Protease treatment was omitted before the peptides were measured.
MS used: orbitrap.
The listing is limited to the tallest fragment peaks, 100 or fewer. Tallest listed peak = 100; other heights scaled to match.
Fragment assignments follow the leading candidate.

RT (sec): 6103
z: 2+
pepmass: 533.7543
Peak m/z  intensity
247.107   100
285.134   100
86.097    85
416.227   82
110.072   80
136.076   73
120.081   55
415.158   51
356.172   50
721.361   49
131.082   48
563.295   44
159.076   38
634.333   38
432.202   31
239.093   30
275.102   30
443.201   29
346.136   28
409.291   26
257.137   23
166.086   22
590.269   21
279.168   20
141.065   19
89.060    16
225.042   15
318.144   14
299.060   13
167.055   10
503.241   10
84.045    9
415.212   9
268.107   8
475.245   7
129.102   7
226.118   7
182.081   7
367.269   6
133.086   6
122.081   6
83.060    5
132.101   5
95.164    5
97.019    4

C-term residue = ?
L/I, leucine or isoleucine.

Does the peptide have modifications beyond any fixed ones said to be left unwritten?
Yes, report cyclisation to pyroglutamate on the N-terminus.

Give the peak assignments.
* 132.101 = y1 +L
* 279.168 = y2 +F
* 416.227 = y3 +H
* 563.295 = y4 +F
* 634.333 = y5 +A
* 721.361 = y6 +S
* 275.102 = b2 +(pyro)-QY
* 346.136 = b3 +A
* 415.158 = b4-H2O
* 84.045 = a1
* 247.107 = a2
* 318.144 = a3
* 131.082 = AS-CO internal
* 141.065 = AS-H2O internal
* 159.076 = AS internal
* 257.137 = FH-CO internal
* 285.134 = FH internal
* 356.172 = AFH internal
* 432.202 = FHF internal
* 443.201 = SAFH internal
* 503.241 = AFHF internal
* 86.097 = Imm-L/I
* 110.072 = Imm-H
* 120.081 = Imm-F
* 136.076 = Imm-Y

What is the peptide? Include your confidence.
(pyro)-QYASAFHFL (confidence 99%)